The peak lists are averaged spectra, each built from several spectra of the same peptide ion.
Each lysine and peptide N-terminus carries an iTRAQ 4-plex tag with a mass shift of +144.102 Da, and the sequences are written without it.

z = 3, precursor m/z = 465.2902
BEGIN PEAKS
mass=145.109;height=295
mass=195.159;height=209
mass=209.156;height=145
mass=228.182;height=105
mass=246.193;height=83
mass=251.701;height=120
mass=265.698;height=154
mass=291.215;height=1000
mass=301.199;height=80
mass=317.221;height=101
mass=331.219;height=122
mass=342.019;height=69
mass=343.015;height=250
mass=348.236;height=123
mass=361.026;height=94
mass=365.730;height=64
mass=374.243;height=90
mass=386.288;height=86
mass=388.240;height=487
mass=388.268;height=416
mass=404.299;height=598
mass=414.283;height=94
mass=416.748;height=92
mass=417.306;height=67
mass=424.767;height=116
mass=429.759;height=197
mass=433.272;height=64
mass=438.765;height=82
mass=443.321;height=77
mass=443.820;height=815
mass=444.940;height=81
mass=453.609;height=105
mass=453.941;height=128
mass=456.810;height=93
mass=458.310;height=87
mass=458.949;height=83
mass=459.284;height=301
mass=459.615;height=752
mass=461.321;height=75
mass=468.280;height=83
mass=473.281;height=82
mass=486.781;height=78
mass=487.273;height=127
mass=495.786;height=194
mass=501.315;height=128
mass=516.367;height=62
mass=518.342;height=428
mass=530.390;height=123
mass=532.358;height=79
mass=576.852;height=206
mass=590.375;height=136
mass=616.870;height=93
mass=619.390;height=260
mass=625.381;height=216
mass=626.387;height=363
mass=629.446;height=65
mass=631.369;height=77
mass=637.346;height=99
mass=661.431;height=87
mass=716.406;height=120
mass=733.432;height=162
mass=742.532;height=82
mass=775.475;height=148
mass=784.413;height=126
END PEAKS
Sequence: KLMNTNIK [0.99]
Monoisotopic mass: 1392.8488 Da; Cleavages seen: 7 of 7
Assignments:
y1: 291.215
y2: 404.299
y3: 518.342
y4: 619.390
y5: 733.432
b1: 417.306
b1^2: 209.156
b2: 530.390
b2^2: 265.698
b3: 661.431
b3^2: 331.219
b4: 775.475
b4^2: 388.240
b5^2: 438.765
b6^2: 495.786
y2-18: 386.288
y3-17: 501.315
y5-17: 716.406
b5-18^2: 429.759
b6-18^2: 486.781
b6-17^2: 487.273
precursor-18^3: 459.284
precursor-17^3: 459.615
intact tag: 145.109

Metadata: organism=Plasmodium falciparum. Fragmentation method: HCD.